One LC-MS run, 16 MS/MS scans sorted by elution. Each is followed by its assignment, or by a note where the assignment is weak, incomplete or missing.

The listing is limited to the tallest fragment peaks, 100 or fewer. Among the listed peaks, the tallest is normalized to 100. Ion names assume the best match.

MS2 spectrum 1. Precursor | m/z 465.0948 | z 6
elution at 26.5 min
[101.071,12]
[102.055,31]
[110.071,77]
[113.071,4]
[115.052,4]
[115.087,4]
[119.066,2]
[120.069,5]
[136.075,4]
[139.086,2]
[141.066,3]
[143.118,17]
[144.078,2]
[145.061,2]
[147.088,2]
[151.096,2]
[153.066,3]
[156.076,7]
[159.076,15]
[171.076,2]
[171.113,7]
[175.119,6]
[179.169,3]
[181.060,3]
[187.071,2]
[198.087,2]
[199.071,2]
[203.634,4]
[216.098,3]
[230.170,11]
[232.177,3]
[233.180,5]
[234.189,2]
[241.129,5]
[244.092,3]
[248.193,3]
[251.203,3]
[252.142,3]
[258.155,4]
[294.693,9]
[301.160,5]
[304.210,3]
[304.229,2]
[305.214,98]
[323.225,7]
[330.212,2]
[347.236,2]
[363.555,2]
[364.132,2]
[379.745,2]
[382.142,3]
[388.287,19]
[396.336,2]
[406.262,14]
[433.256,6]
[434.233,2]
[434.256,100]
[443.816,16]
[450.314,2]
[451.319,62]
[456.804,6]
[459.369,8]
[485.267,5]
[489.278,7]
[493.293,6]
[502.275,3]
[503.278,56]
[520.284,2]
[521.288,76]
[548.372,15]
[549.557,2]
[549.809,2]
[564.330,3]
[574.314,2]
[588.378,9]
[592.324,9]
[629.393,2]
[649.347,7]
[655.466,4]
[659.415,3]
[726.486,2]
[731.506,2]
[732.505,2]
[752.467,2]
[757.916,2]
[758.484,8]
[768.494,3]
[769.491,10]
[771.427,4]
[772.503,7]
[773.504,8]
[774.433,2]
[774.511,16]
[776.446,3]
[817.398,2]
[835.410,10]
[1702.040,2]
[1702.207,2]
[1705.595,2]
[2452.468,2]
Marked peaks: y1+ +K(+304.21) = 451.319 | y2+ +H = 588.378 | y2++ = 294.693 | y3+ +A = 659.415 | y3++ = 330.212 | y4+ +V = 758.484 | y4++ = 379.745 | b1+ +(+304.21)-E = 434.256 | b2+ +S = 521.288 | b3+ +A = 592.324 | b4+ +G = 649.347 | b6+ +AD = 835.410 | b2-H2O+ = 503.278 | b3-H2O+ = 574.314 | b6-H2O+ = 817.398 | a1+ = 406.262 | a2+ = 493.293 | a3+ = 564.330 | SA-H2O internal = 141.066 | VA-CO internal = 143.118 | SA internal = 159.076 | VA internal = 171.113 | AD internal = 187.071 | SAG-H2O internal = 198.087 | SAG internal = 216.098 | GAD internal = 244.092 | TR internal = 258.155 | immonium E = 102.055 | immonium H = 110.071 | whole tag = 305.214
Hits:
1. (+304.21)-ESAGADTRPTVRPRNDVAHK(+304.21): 0.90

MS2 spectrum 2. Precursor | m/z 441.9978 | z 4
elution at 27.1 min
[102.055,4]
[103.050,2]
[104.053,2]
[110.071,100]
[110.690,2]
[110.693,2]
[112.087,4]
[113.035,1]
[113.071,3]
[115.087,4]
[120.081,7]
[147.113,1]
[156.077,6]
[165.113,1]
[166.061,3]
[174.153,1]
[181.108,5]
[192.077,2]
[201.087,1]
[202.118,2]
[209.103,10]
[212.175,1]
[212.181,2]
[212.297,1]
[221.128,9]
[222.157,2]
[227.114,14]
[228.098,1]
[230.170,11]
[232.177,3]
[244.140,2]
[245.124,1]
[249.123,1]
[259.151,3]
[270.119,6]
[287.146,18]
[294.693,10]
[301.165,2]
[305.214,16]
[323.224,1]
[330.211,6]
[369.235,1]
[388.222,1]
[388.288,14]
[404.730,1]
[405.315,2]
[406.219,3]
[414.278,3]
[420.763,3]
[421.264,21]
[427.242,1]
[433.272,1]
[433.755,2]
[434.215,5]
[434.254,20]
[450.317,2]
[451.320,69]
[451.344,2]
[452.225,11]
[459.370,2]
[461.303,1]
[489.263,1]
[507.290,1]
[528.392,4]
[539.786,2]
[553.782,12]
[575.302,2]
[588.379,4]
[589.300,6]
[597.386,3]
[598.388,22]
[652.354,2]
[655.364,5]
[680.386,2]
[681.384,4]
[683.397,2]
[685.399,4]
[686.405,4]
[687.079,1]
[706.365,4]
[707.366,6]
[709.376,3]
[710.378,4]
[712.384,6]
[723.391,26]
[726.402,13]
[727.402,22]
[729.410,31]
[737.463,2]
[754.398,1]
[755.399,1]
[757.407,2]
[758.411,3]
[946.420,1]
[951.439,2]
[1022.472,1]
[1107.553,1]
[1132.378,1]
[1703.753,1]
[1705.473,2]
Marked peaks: y1+ +K(+304.21) = 451.320 | y2+ +H = 588.379 | y2++ = 294.693 | y3++ +A = 330.211 | b1+ +(+304.21)-Q = 433.272 | b4++ +ARD = 388.222 | b6++ +MA = 489.263 | b7++ +E = 553.782 | b8++ +A = 589.300 | b4-NH3+ = 758.411 | immonium E = 102.055 | immonium M = 104.053 | immonium H = 110.071 | immonium R-NH3 = 112.087 | whole tag = 305.214
Hits:
1. (+304.21)-QARDMAEAHK(+304.21): 0.80

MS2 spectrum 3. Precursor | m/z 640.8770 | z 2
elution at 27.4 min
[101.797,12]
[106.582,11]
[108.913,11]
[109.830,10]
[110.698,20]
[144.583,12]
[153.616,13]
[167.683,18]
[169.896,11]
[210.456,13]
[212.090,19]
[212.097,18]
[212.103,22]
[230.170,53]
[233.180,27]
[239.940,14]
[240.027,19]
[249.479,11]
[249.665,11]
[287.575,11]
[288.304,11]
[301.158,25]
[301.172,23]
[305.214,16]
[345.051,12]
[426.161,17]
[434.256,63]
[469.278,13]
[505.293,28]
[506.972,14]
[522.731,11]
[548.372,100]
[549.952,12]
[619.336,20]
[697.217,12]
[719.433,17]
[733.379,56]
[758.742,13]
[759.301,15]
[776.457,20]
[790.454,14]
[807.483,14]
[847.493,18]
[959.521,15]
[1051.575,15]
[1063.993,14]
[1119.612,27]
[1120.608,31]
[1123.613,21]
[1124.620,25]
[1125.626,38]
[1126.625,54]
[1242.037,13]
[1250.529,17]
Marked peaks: y2+ +PK(+304.21) = 548.372 | y4+ +GN = 719.433 | y5+ +G = 776.457 | y6+ +A = 847.493 | b1+ +(+304.21)-E = 434.256 | b2+ +A = 505.293 | b4+ +GG = 619.336 | b5+ +N = 733.379 | whole tag = 305.214
Hits:
1. (+304.21)-EAGGNPK(+304.21): 0.99

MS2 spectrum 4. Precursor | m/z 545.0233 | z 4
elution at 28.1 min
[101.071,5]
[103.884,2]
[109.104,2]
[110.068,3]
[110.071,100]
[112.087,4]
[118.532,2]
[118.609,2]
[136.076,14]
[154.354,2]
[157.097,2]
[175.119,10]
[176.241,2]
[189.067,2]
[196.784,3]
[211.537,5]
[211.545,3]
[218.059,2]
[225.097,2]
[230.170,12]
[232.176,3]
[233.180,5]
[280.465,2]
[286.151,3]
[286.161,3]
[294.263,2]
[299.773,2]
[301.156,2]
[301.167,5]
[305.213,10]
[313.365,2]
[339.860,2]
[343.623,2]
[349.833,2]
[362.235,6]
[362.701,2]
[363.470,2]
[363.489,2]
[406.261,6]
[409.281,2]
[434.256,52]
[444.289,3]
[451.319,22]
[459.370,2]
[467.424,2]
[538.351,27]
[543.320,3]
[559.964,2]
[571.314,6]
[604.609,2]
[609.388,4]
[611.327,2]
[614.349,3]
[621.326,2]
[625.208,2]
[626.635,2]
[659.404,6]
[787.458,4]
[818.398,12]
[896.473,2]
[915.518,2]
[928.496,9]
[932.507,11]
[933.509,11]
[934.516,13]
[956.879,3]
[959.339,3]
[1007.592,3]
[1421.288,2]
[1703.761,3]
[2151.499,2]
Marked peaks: y1+ +K(+304.21) = 451.319 | y2+ +S = 538.351 | y3+ +A = 609.388 | y8++ = 621.326 | b1+ +(+304.21)-E = 434.256 | b2+ +H = 571.314 | b2++ = 286.161 | a1+ = 406.261 | a2+ = 543.320 | C(+57.02)G internal = 218.059 | HS internal = 225.097 | immonium H = 110.071 | immonium R-NH3 = 112.087 | immonium Y = 136.076 | whole tag = 305.213
Hits:
1. (+304.21)-EHSDYVRC(+57.02)GC(+57.02)ASK(+304.21): 0.75

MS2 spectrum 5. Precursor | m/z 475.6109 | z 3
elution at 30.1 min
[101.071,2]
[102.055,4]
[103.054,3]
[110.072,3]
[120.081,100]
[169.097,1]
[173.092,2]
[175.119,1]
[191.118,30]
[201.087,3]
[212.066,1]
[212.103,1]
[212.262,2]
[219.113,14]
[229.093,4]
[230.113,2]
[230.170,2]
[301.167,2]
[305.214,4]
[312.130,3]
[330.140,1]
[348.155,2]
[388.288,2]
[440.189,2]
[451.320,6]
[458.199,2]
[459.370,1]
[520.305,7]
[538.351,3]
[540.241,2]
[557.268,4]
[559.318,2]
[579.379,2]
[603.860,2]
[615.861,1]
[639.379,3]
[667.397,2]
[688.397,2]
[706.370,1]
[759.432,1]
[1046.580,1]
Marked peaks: no ion series assigned
Hits: unassigned

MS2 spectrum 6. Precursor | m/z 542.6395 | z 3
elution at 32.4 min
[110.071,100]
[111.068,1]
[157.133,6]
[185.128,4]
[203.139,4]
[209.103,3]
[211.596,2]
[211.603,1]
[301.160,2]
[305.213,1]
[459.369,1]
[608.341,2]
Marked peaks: y2+ +IA = 203.139 | b8++ = 608.341 | y2-H2O+ = 185.128 | HA internal = 209.103 | immonium H = 110.071 | whole tag = 305.213
Hits:
1. (+304.21)-LRQENGNVHAIA: 0.60

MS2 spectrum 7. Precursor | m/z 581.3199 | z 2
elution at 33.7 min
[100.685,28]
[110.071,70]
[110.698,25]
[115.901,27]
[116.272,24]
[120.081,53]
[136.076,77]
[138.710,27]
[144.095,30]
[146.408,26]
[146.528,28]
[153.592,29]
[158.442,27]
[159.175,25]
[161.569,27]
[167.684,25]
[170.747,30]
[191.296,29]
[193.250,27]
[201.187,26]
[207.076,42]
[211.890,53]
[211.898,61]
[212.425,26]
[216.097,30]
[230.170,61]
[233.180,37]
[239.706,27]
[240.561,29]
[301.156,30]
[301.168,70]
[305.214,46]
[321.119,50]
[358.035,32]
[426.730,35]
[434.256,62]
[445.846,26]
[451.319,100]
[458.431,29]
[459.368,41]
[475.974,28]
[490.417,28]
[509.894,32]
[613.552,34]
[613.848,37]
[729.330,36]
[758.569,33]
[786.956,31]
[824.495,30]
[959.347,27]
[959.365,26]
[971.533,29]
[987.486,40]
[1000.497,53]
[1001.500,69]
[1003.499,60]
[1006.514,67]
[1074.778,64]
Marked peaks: no ion series assigned
Hits: not identified

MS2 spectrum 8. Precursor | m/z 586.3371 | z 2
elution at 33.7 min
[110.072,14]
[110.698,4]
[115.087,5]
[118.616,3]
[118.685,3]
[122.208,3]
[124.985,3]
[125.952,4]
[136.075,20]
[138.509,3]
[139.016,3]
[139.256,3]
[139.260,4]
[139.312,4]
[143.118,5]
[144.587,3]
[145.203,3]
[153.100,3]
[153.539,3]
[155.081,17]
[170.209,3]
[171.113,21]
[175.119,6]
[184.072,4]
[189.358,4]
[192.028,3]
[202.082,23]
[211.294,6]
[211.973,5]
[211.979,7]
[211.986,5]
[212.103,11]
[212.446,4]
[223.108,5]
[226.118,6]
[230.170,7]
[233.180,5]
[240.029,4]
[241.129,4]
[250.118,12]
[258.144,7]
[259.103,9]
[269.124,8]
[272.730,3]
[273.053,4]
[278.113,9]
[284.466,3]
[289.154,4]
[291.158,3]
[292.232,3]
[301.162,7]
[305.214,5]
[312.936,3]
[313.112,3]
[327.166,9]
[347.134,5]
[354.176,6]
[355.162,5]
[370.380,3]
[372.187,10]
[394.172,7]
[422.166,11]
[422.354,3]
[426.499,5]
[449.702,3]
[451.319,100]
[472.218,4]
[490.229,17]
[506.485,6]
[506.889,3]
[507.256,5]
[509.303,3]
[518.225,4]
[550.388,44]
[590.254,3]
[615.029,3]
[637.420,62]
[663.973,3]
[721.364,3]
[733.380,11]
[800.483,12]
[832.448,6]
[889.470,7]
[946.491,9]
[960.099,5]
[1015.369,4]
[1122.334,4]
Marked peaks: no ion series assigned
Hits: none found

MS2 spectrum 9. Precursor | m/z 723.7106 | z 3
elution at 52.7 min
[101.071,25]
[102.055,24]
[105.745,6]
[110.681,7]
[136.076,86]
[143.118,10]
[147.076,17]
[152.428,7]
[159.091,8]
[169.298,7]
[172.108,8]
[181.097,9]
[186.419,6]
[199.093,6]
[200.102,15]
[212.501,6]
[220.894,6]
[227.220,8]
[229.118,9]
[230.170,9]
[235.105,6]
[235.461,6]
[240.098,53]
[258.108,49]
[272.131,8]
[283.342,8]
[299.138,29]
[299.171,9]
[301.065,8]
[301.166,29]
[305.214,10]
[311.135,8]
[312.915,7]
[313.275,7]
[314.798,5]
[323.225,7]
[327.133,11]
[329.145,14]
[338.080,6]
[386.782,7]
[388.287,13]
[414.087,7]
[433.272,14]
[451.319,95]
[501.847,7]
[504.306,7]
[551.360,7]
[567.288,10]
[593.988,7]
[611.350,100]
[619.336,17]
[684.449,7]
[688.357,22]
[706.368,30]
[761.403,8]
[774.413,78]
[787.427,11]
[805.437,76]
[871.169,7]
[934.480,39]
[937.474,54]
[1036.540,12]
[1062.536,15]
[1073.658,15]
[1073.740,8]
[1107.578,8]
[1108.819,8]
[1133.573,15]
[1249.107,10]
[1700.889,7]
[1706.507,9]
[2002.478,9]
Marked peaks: y1+ +K(+304.21) = 451.319 | y2+ +C(+57.02) = 611.350 | y3+ +Y = 774.413 | y4+ +Y = 937.474 | y5+ +V = 1036.540 | y6+ +A = 1107.578 | b1+ +(+304.21)-Q = 433.272 | b2+ +A = 504.306 | b3+ +D = 619.336 | b4+ +S = 706.368 | b5+ +V = 805.437 | b6+ +E = 934.480 | b7+ +Q = 1062.536 | b8+ +A = 1133.573 | b4-H2O+ = 688.357 | b5-H2O+ = 787.427 | QA-CO internal = 172.108 | QA internal = 200.102 | VE internal = 229.118 | EQ-H2O internal = 240.098 | EQ internal = 258.108 | YY-CO internal = 299.138 | QAV internal = 299.171 | EQA-H2O internal = 311.135 | YY internal = 327.133 | EQA internal = 329.145 | immonium Q = 101.071 | immonium E = 102.055 | immonium Y = 136.076 | whole tag = 305.214
Hits:
1. (+304.21)-QADSVEQAVYYC(+57.02)K(+304.21): 0.99

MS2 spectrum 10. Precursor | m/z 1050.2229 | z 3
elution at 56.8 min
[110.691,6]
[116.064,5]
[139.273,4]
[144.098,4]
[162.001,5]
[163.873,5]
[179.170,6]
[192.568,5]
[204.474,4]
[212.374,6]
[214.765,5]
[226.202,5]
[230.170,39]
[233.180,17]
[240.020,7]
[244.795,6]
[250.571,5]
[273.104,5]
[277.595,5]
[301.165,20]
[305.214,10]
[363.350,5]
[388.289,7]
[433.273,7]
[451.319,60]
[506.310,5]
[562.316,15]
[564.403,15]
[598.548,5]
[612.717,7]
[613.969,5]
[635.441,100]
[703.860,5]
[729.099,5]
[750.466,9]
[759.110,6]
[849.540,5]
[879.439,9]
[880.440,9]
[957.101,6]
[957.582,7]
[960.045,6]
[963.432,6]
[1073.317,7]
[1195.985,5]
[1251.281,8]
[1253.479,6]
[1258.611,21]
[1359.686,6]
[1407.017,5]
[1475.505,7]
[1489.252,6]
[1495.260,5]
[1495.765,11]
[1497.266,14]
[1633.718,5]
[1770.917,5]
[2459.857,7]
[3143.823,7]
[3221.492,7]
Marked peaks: y1+ +K(+304.21) = 451.319 | y2+ +L = 564.403 | y3+ +A = 635.441 | y4+ +D = 750.466 | y5+ +V = 849.540 | b1+ +(+304.21)-Q = 433.273 | b2+ +E = 562.316 | b5+ +STE = 879.439 | whole tag = 305.214 | b5+ iso1 = 880.440
Hits:
1. (+304.21)-QESTEYRRQVQSLTC(+57.02)EVDALK(+304.21): 0.90

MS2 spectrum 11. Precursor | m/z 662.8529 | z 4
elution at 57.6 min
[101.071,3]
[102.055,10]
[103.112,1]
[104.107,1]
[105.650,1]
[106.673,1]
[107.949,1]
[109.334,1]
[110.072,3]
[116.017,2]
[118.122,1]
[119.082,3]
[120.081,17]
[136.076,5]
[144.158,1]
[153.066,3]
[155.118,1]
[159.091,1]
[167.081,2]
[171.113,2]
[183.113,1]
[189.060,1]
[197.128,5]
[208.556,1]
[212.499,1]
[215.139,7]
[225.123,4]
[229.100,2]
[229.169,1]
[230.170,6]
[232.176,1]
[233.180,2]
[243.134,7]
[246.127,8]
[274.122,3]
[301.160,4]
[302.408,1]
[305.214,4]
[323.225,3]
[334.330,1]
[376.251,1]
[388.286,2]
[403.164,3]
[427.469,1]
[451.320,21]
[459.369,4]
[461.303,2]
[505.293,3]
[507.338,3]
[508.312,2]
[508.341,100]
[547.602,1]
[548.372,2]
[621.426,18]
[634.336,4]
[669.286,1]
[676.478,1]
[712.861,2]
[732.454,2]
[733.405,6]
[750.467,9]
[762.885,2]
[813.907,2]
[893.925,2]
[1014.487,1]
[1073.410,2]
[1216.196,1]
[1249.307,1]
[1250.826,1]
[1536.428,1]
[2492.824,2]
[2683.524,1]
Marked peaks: y1+ +K(+304.21) = 451.320 | y2+ +G = 508.341 | y3+ +L = 621.426 | y4+ +E = 750.467 | b1+ +(+304.21)-A = 376.251 | b2+ +E = 505.293 | b4+ +ID = 733.405 | b11++ = 762.885 | b15++ = 1014.487 | y4-H2O+ = 732.454 | LG internal = 171.113 | EI-CO internal = 215.139 | EI-H2O internal = 225.123 | EI internal = 243.134 | C(+57.02)I-CO internal = 246.127 | C(+57.02)I internal = 274.122 | C(+57.02)IE internal = 403.164 | immonium E = 102.055 | immonium F = 120.081 | whole tag = 305.214
Hits:
1. (+304.21)-AEIDARNDSFTTC(+57.02)IELGK(+304.21): 0.90

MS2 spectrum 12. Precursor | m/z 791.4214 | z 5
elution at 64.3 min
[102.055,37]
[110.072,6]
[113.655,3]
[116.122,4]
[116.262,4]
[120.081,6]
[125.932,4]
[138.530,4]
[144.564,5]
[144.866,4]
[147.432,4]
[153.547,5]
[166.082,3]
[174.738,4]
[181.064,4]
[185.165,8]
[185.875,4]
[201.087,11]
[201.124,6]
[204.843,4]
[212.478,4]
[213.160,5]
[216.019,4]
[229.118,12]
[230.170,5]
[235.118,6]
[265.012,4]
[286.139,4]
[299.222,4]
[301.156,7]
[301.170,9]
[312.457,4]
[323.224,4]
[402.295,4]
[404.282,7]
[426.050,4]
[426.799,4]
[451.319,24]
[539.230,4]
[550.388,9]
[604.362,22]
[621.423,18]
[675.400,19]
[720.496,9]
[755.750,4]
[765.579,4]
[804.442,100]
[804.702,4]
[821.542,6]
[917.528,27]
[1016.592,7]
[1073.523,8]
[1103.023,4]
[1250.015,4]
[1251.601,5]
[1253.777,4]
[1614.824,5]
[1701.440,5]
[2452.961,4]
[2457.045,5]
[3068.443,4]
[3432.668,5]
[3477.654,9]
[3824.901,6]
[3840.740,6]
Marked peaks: y1+ +K(+304.21) = 451.319 | y2+ +V = 550.388 | y3+ +A = 621.423 | y4+ +V = 720.496 | y5+ +T = 821.542 | b1+ +(+304.21)-V = 404.282 | b3+ +EA = 604.362 | b4+ +A = 675.400 | b5+ +E = 804.442 | b6+ +I = 917.528 | b7+ +V = 1016.592 | IV-CO internal = 185.165 | EA internal = 201.087 | TV internal = 201.124 | IV internal = 213.160 | VE internal = 229.118 | PH internal = 235.118 | VEG internal = 286.139 | immonium E = 102.055 | immonium H = 110.072 | immonium F = 120.081
Hits:
1. (+304.21)-VEAAEIVEGEDSAYSVRFVPQEMGPHTVAVK(+304.21): 0.90

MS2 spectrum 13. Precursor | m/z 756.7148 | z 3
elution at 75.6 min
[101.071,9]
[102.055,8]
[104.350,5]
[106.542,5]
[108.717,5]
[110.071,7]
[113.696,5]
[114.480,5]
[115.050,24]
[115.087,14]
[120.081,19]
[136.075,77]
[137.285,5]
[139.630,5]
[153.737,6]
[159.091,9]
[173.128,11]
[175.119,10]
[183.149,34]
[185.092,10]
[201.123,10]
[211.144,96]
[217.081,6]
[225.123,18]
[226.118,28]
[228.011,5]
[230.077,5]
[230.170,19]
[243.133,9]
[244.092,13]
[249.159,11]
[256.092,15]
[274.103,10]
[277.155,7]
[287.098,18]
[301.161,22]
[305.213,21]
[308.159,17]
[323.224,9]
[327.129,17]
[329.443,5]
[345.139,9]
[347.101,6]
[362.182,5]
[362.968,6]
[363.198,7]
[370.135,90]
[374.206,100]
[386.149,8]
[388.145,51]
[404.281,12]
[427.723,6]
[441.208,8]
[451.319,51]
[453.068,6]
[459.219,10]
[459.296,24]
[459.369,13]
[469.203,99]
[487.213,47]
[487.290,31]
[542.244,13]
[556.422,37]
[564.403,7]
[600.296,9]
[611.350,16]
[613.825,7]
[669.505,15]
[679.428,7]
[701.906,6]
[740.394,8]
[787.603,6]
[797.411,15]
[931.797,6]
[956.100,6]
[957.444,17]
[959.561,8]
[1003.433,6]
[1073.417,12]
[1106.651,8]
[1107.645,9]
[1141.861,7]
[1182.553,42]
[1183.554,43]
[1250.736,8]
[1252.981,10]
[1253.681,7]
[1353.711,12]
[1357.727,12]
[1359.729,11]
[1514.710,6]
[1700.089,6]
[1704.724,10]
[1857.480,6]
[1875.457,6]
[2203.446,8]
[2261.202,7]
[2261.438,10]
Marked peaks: no ion series assigned
Hits: none found

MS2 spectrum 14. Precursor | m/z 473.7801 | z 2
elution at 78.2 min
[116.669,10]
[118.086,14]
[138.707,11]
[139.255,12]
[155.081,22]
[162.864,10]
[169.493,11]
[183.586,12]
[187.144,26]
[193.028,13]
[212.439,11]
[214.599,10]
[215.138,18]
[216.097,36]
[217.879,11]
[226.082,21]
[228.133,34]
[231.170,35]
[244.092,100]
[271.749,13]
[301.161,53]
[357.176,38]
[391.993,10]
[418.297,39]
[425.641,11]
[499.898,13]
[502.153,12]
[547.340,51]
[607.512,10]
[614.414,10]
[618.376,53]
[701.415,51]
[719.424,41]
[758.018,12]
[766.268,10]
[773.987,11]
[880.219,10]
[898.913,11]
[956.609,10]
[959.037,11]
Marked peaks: no ion series assigned
Hits: no reliable match

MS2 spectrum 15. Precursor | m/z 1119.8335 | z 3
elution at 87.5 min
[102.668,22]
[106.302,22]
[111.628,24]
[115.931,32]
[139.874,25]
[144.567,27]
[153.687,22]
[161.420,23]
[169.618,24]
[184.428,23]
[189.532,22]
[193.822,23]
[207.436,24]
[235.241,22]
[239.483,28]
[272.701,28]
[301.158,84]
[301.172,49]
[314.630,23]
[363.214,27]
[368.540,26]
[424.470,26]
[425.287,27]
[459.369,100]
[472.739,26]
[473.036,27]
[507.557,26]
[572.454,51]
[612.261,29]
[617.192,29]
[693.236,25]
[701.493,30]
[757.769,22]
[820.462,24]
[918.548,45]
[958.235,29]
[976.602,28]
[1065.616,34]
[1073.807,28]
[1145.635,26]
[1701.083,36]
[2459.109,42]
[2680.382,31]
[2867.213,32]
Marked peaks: no ion series assigned
Hits: unidentified

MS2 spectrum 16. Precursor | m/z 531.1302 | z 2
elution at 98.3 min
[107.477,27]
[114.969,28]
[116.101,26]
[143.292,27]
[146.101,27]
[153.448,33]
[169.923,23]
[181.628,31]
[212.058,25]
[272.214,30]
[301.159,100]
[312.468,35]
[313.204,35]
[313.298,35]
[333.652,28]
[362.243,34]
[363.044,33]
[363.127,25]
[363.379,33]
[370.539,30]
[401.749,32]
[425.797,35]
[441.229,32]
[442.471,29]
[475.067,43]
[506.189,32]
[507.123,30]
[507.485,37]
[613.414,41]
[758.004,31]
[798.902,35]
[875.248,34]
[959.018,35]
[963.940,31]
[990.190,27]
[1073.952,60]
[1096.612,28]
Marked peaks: no ion series assigned
Hits: unidentified

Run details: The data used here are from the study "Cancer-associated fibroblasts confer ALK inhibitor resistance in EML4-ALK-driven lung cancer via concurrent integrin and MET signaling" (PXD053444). organism=Homo sapiens. The study asks how cancer-associated fibroblasts make EML4-ALK-driven non-small cell lung cancer cells resistant to ALK kinase inhibitors. Cell-type-specific labelling with amino acid precursors (CTAP) was combined with TMTpro 16-plex expression proteomics to compare cancer cells in monoculture and in coculture with fibroblasts, treated with vehicle (DMSO) or an ALK inhibitor, with 4 replicates each. All runs here are high-pH fractions of one multiplexed pool. Sample details: run type: fraction series; extract: whole proteome (no phospho-enrichment); tmt channels: vehicle (DMSO) or ALK inhibitor (AL1), monoculture or coculture with fibroblasts, 4 replicates each; fraction: 11. The peptides come from proteins digested with trypsin. Fragmentation was carried out by HCD, with Q Exactive as the instrument.